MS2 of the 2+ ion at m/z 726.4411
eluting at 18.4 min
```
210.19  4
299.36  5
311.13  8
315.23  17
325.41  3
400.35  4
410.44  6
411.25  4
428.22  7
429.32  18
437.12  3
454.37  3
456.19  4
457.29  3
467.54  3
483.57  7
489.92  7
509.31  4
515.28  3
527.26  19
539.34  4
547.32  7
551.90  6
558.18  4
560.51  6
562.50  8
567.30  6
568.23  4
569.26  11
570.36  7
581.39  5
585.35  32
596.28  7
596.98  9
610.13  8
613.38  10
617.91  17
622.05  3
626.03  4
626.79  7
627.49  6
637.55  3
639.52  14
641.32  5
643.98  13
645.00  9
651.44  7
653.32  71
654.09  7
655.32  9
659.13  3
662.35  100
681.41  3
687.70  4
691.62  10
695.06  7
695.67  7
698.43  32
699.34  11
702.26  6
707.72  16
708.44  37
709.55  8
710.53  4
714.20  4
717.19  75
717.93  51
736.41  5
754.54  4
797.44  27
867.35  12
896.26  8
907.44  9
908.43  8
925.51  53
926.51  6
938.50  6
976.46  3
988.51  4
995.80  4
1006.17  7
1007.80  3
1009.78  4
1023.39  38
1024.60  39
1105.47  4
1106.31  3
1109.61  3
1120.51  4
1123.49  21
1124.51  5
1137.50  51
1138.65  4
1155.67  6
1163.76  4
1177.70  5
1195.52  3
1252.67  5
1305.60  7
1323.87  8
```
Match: KAEVVQVIRNPAK
Confidence in the match: confident
Also possible: none in contention
Error: +3.9 ppm
Cleavages seen: 10 of 12
Protein: Coiled-coil domain-containing protein 86 (CCDC86, Q9H6F5)
Protein positions: 315-327
Protein's organism: Homo sapiens
Measured neutral mass: 1450.868 Da
Order not fixed by the main ion series: P11-K13
Annotation: 311.13 b3-H2O+; 315.23 y3+; 400.35 a4+; 428.22 b4+; 429.32 y4+; 509.31 b5-H2O+; 527.26 b5+; 567.30 y5-H2O+; 569.26 b10++; 585.35 y5+; 617.91 b11++ or y11-H2O++; 653.32 b12++ or y12-H2O++; 655.32 b6+; 662.35 y12++; 681.41 y6-NH3+; 698.43 y6+; 699.34 y6+ iso1; 717.19 parent-H2O++; 736.41 b7-H2O+; 754.54 b7+; 797.44 y7+; 867.35 b8+; 925.51 y8+; 926.51 y8+ iso1; 1023.39 b9+; 1024.60 y9+; 1120.51 b10-NH3+; 1123.49 y10+; 1124.51 y10+ iso1; 1137.50 b10+; 1138.65 b10+ iso1; 1252.67 y11+; 1323.87 y12+

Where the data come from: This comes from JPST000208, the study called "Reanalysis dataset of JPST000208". Sample species: Homo sapiens. Sample details: material: cultured cells; health: colorectal cancer; mixed cell lines: SW480 (non-metastatic) and SW620 (metastatic). Cleaved with trypsin. Instrument for these spectra: LTQ Orbitrap Velos. Fragments were measured at unit resolution, so match them within 0.5 m/z.